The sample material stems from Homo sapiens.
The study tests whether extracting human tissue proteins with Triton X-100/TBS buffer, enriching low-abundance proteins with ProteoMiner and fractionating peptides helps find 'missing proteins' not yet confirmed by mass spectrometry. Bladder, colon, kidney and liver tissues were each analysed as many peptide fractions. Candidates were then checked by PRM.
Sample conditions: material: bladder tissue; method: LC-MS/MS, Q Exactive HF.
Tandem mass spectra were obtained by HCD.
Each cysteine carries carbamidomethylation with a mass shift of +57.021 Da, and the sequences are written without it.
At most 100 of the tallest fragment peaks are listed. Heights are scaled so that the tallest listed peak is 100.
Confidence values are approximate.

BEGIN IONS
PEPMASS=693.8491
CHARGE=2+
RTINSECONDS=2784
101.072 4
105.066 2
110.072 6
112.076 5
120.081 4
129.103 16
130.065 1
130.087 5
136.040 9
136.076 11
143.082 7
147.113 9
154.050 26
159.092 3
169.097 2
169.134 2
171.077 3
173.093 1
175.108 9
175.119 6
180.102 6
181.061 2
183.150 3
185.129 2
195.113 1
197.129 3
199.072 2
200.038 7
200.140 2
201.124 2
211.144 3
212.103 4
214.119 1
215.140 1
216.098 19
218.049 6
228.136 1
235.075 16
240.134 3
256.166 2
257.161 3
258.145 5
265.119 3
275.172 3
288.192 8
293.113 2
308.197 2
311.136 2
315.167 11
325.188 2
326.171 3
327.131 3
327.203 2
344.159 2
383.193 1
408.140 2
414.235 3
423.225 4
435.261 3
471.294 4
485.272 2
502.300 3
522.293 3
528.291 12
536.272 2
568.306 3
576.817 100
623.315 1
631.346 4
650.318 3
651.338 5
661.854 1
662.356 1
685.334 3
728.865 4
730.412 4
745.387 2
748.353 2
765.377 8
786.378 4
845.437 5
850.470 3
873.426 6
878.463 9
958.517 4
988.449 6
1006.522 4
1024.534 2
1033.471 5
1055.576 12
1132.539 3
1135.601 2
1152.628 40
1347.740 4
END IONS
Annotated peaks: y1 (147.113); y2 (275.172); y4 (502.300); y5 (631.346); y6 (730.412); y7 (845.437); y7^2+ (423.225); y8 (958.517); y9 (1055.576); y9^2+ (528.291); y10 (1152.628); y10^2+ (576.817); b2 (235.075); y1-H2O (129.103); y1-NH3 (130.087); y2-H2O (257.161); y2-NH3 (258.145); y4-NH3 (485.272); y10-NH3 (1135.601); y10-NH3^2+ (568.306); b2-CH4SO (171.077); prec-CH4SO^2+ (661.854); prec-NH3^2+ (685.334); int. PL-CO (183.150); int. PP (195.113); int. NI-CO (200.140); int. PL (211.144); int. NI (228.136); int. PPL (308.197); int. PLD (326.171); int. PPLDV (522.293); int. PPLDVE (651.338); imm. Q (101.072); prec-CH4SO^2+ 13C (662.356)
Best match: SM(ox)PPLDVENIQK
Conf.: confident
Modifications: oxidation on M2
Calculated mass: 1385.6861 Da
Mass error: -1.7 ppm
Matched intensity: 52%
Cleavages seen: 9 of 11
Protein: Lamina-associated polypeptide 2, isoform alpha (TMPO, P42166)
Location: 399-410
Protein's organism: Homo sapiens
Order not shown by the fragments: S1-M2, N9-I10